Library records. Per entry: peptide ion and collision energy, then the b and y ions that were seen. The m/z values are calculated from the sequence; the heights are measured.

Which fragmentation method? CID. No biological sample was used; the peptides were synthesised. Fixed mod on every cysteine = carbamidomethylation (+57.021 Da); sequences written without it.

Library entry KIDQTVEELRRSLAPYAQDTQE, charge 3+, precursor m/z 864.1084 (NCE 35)
(1776.887, 0.1%)(y15) (1736.965, 0.1%)(b15) (1378.660, 0.8%)(y12) (1368.759, 0.3%)(b11) (1231.612, 83.1%)(y21^2) (1222.559, 15.8%)(y11)
(1222.132, 15.8%)(b21^2) (1212.658, 0.5%)(b10) (1175.069, 100.0%)(y20^2) (1158.103, 25.7%)(b20^2) (1117.556, 42.2%)(y19^2) (1107.579, 89.2%)(b19^2)
(1056.557, 1.0%)(b9) (1053.527, 20.5%)(y18^2) (1050.066, 17.9%)(b18^2) (1022.443, 3.6%)(y9) (1003.003, 9.8%)(y17^2) (986.037, 14.1%)(b17^2)
(953.469, 8.1%)(y16^2) (951.405, 16.7%)(y8) (950.518, 3.1%)(b16^2) (943.473, 7.8%)(b8) (888.947, 12.2%)(y15^2) (824.426, 29.4%)(y14^2)
(820.460, 26.5%)(b14^2) (814.430, 3.2%)(b7) (784.941, 6.2%)(b13^2) (728.399, 1.9%)(b12^2) (691.289, 3.2%)(y6) (689.833, 0.7%)(y12^2)
(685.388, 3.6%)(b6) (684.883, 2.5%)(b11^2) (620.252, 2.0%)(y5) (606.833, 1.4%)(b10^2) (586.320, 1.2%)(b5) (492.194, 1.0%)(y4)
(485.272, 0.6%)(b4) (472.240, 0.2%)(b8^2) (377.167, 4.5%)(y3) (357.213, 5.1%)(b3) (343.198, 0.4%)(b6^2) (276.119, 1.5%)(y2)
(243.140, 0.1%)(b4^2) (242.186, 0.3%)(b2)

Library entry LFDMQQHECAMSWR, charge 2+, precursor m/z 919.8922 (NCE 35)
(1664.665, 5.1%)(b13) (1578.625, 4.7%)(y12) (1478.586, 7.4%)(b12) (1463.598, 3.6%)(y11) (1391.554, 33.5%)(b11) (1332.557, 17.7%)(y10)
(1260.514, 15.4%)(b10) (1204.499, 48.3%)(y9) (1189.476, 13.5%)(b9) (1076.440, 100.0%)(y8) (1029.446, 38.2%)(b8) (939.381, 64.8%)(y7)
(900.403, 26.6%)(b7) (863.350, 26.5%)(y13^2) (832.836, 2.1%)(b13^2) (810.339, 59.0%)(y6) (789.816, 73.4%)(y12^2) (763.344, 11.0%)(b6)
(739.797, 1.5%)(b12^2) (732.302, 97.5%)(y11^2) (696.281, 1.8%)(b11^2) (666.782, 3.8%)(y10^2) (650.308, 26.8%)(y5) (635.286, 9.6%)(b5)
(602.753, 3.6%)(y9^2) (595.242, 1.8%)(b9^2) (579.271, 22.3%)(y4) (515.227, 0.9%)(b8^2) (507.227, 3.9%)(b4) (470.194, 0.2%)(y7^2)
(448.230, 35.1%)(y3) (376.187, 25.2%)(b3) (361.198, 8.9%)(y2) (261.160, 1.1%)(b2)

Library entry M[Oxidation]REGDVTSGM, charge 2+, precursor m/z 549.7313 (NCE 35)
(951.420, 1.7%)(y9) (949.404, 38.8%)(b9) (892.383, 64.0%)(b8) (805.351, 100.0%)(b7) (795.319, 5.5%)(y8) (704.303, 86.8%)(b6)
(666.276, 3.2%)(y7) (609.255, 2.1%)(y6) (605.235, 16.8%)(b5) (494.228, 13.4%)(y5) (490.208, 6.1%)(b4) (476.214, 5.5%)(y9^2)
(475.206, 47.3%)(b9^2) (446.695, 10.9%)(b8^2) (433.186, 5.0%)(b3) (403.179, 8.8%)(b7^2) (395.159, 48.6%)(y4) (352.655, 1.4%)(b6^2)
(304.144, 6.6%)(b2) (303.121, 1.2%)(b5^2) (294.112, 43.0%)(y3) (207.080, 31.7%)(y2) (150.058, 0.2%)(y1)

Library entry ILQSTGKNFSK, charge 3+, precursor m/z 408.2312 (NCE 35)
(868.452, 0.2%)(y8) (781.420, 0.2%)(y7) (728.430, 0.1%)(b7) (680.373, 0.2%)(y6) (623.351, 0.1%)(y5) (600.335, 0.1%)(b6)
(555.301, 52.6%)(y10^2) (543.314, 0.1%)(b5) (538.790, 1.4%)(b10^2) (498.759, 100.0%)(y9^2) (442.266, 0.2%)(b4) (434.730, 7.2%)(y8^2)
(421.740, 0.1%)(b8^2) (391.214, 1.0%)(y7^2) (381.213, 0.4%)(y3) (364.719, 0.4%)(b7^2) (355.234, 1.4%)(b3) (312.179, 0.1%)(y5^2)
(234.145, 0.4%)(y2) (227.175, 12.6%)(b2) (147.113, 0.6%)(y1)

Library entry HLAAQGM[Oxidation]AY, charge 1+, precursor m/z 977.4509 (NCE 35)
(840.392, 14.6%)(y8) (796.377, 100.0%)(b8) (727.308, 40.4%)(y7) (725.340, 37.7%)(b7) (656.271, 29.0%)(y6) (585.234, 16.5%)(y5)
(578.305, 22.2%)(b6) (521.283, 46.8%)(b5) (457.175, 10.5%)(y4) (400.154, 3.1%)(y3) (393.224, 16.6%)(b4) (322.187, 3.8%)(b3)

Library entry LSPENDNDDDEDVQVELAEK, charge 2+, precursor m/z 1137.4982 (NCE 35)
(1998.841, 0.8%)(b18) (1976.820, 0.6%)(y17) (1927.804, 1.6%)(b17) (1847.778, 3.4%)(y16) (1814.720, 1.5%)(b16) (1733.735, 2.1%)(y15)
(1685.677, 3.6%)(b15) (1618.708, 5.6%)(y14) (1586.609, 2.1%)(b14) (1504.665, 3.2%)(y13) (1458.550, 3.1%)(b13) (1389.638, 5.8%)(y12)
(1359.482, 2.5%)(b12) (1274.611, 5.0%)(y11) (1244.455, 1.0%)(b11) (1159.584, 5.7%)(y10) (1115.412, 7.6%)(b10) (1080.956, 4.0%)(y19^2)
(1037.440, 100.0%)(y18^2) (1030.542, 5.6%)(y9) (1000.385, 2.6%)(b9) (924.393, 1.8%)(y16^2) (915.515, 6.9%)(y8) (885.358, 1.7%)(b8)
(867.371, 0.4%)(y15^2) (816.446, 8.0%)(y7) (809.858, 0.2%)(y14^2) (770.332, 0.6%)(b7) (695.323, 0.3%)(y12^2) (688.388, 4.5%)(y6)
(656.289, 0.6%)(b6) (589.319, 5.5%)(y5) (580.296, 0.1%)(y10^2) (541.262, 0.3%)(b5) (460.277, 2.3%)(y4) (427.219, 0.4%)(b4)
(347.193, 0.7%)(y3)

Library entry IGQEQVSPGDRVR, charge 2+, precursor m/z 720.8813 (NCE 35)
(1270.650, 0.3%)(y11) (1266.644, 37.7%)(b12) (1167.575, 20.0%)(b11) (1142.591, 2.2%)(y10) (1013.549, 6.8%)(y9) (1011.474, 34.6%)(b10)
(896.447, 2.0%)(b9) (885.490, 10.2%)(y8) (839.426, 3.3%)(b8) (786.422, 22.0%)(y7) (742.373, 13.9%)(b7) (699.390, 39.1%)(y6)
(664.339, 46.4%)(y12^2) (655.341, 26.9%)(b6) (635.829, 17.5%)(y11^2) (633.826, 1.5%)(b12^2) (602.337, 2.7%)(y5) (584.291, 6.7%)(b11^2)
(571.799, 12.1%)(y10^2) (556.273, 13.8%)(b5) (545.315, 3.8%)(y4) (507.278, 75.0%)(y9^2) (443.249, 9.9%)(y8^2) (430.288, 100.0%)(y3)
(428.214, 14.0%)(b4) (393.714, 6.0%)(y7^2) (350.198, 4.1%)(y6^2) (299.171, 12.4%)(b3) (274.187, 26.4%)(y2)

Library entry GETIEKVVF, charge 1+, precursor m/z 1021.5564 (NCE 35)
(856.477, 100.0%)(b8) (835.492, 3.8%)(y7) (757.409, 95.0%)(b7) (734.445, 0.8%)(y6) (658.341, 9.3%)(b6) (621.361, 2.3%)(y5)
(530.246, 7.4%)(b5) (492.318, 3.6%)(y4) (401.203, 1.2%)(b4) (288.119, 0.1%)(b3)